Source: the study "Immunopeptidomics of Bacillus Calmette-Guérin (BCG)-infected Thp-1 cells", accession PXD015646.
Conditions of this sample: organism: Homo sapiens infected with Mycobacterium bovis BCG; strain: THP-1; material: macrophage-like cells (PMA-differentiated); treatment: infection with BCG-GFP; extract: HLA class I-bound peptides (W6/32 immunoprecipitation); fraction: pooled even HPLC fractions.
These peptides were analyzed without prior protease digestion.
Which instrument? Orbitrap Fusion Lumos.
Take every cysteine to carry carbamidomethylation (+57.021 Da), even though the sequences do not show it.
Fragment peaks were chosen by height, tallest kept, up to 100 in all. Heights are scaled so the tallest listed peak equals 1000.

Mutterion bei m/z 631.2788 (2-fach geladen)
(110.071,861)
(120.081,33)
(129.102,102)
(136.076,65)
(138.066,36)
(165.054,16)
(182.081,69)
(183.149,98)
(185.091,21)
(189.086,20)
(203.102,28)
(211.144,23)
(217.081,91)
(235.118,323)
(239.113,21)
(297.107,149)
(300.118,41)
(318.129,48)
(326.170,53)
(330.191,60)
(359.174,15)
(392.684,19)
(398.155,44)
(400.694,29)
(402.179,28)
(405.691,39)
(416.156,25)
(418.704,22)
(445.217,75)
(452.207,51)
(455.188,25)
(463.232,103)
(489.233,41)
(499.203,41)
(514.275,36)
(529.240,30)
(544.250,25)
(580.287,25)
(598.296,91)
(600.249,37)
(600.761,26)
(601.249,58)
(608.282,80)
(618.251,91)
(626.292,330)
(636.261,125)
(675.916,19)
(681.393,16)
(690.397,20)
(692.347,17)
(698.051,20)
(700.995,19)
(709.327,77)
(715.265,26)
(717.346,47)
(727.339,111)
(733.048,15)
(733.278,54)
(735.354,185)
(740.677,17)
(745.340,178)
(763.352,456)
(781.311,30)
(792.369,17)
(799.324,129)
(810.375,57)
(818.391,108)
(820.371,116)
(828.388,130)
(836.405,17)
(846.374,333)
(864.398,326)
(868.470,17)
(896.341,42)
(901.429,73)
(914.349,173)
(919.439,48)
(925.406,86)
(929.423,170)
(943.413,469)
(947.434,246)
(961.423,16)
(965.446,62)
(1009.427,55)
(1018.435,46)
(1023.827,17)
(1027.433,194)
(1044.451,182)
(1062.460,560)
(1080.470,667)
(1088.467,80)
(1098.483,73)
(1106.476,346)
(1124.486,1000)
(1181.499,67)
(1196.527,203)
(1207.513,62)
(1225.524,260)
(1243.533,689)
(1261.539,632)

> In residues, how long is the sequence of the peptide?
Residues: 10.

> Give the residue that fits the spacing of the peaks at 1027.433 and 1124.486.
The distance between the peaks is 97.053, which fits the residue mass of proline (P), 97.053.

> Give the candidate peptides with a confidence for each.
{"HPIDYHTTDY": "very strong, 99%"}

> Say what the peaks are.
182.081	y1
297.107	y2
398.155	y3
499.203	y4
636.261	y5
799.324	y6
914.349	y7
1027.433	y8
1124.486	y9
235.118	b2
463.232	b4
626.292	b5
763.352	b6
864.398	b7
965.446	b8
1080.470	b9
618.251	y5-H2O
781.311	y6-H2O
896.341	y7-H2O
1009.427	y8-H2O
1106.476	y9-H2O
330.191	b3-H2O
445.217	b4-H2O
608.282	b5-H2O
745.340	b6-H2O
947.434	b8-H2O
1062.460	b9-H2O
598.296	a5
735.354	a6
836.405	a7
1261.539	p
183.149	internal PI-CO
185.091	internal TT-H2O
189.086	internal TD-CO
203.102	internal TT
211.144	internal PI
217.081	internal TD
239.113	internal HT
300.118	internal TTD-H2O
318.129	internal TTD
326.170	internal PID
402.179	internal YHT
416.156	internal DYH
455.188	internal HTTD
489.233	internal PIDY
529.240	internal IDYH
727.339	internal PIDYHT
110.071	imm. H
136.076	imm. Y